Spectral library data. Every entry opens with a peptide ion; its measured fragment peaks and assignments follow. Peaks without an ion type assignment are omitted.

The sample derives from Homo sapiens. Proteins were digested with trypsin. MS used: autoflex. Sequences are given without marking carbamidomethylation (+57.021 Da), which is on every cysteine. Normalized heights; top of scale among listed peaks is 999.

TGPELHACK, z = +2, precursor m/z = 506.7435
256.125/51 b3+
307.143/213 y2+
340.183/123 internal-PEL
369.131/69 internal-HAC
378.177/325 y3+
380.191/151 internal-ELH
418.709/71 y7-H2O++
427.712/753 y7++
456.221/447 y8++
497.737/104 p-H2O++
498.261/102 b5+
515.239/449 y4+
548.278/56 internal-PELHA
628.321/552 y5+
706.340/67 b7+
708.312/105 internal-PELHAC
739.353/182 y6-H2O+
757.358/999 y6+
837.399/114 y7-NH3+
854.417/555 y7+
893.423/59 y8-H2O+
911.440/430 y8+
Confidence: 0.99